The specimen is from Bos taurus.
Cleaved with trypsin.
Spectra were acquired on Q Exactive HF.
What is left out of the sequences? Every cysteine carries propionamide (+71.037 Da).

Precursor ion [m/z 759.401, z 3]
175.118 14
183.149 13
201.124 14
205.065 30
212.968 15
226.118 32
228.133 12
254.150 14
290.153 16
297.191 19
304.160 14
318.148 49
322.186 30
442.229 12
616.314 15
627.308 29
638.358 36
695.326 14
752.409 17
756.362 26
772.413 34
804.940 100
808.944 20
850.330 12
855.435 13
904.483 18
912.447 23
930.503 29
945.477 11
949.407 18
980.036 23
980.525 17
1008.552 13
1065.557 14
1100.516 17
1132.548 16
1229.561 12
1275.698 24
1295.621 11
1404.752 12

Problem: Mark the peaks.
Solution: 175.118 [y1 +R] | 304.160 [y2 +E] | 627.308 [y5 +PPE] | 1008.552 [y9] | 1065.557 [y10 +G] | 1275.698 [y12 +PL] | 638.358 [y12++] | 1404.752 [y13 +E] | 752.409 [y14++ +V] | 808.944 [y15++ +L] | 930.503 [y17++ +DQ] | 980.036 [y18++ +V] | 205.065 [b2 +M(ox)G] | 318.148 [b3 +L] | 254.150 [b3-CH4SO] | 756.362 [b7-NH3] | 855.435 [b8-NH3] | 290.153 [a3]

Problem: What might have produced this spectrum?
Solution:
1. M(ox)GLVDQLVEPLGPGVKPPEER [very high, 99%]

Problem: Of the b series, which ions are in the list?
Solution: b2 and b3.

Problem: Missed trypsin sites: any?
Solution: Zero missed sites.